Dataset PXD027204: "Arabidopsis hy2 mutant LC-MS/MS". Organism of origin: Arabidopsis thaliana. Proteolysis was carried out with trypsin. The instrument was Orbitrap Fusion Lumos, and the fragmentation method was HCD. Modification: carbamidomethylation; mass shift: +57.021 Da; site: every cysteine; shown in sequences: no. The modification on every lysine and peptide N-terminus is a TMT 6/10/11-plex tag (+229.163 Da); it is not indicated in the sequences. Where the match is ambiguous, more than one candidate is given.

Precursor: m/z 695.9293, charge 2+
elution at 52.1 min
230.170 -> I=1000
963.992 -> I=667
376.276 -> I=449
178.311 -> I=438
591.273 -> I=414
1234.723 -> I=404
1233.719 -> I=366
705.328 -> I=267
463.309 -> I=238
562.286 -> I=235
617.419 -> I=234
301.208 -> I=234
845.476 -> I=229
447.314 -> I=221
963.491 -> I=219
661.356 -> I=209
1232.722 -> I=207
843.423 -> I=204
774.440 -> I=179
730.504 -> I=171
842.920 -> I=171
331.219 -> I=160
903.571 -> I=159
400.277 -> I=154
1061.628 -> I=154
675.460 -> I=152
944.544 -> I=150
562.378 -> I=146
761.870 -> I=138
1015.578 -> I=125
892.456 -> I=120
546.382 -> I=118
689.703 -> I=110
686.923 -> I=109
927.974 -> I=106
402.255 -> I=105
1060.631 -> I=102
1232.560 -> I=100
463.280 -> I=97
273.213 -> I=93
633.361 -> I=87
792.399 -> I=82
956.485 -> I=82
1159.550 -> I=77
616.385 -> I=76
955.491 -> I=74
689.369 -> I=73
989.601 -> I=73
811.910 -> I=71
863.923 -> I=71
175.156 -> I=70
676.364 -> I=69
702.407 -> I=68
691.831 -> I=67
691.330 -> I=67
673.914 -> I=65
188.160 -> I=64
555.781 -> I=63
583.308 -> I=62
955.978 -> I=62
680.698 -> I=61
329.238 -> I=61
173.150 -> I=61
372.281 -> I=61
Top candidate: TACVIAVAK 0.99
Mods: only the fixed ones; Elemental formula: C56[13C]8H113N13[15N]2O16S; Mass error: +1.5 ppm; Intensity explained: 37%; Backbone bonds with an ion: 8 of 8
Fragment matches:
mz,ion
230.170,cleaved tag
331.219,b1
376.276,y1
402.255,b2
447.314,y2
546.382,y3
562.286,b3
617.419,y4
633.361,a4
661.356,b4
686.923,precursor-H2O++
730.504,y5
774.440,b5
845.476,b6
944.544,b7
989.601,y7
1015.578,b8
1060.631,y8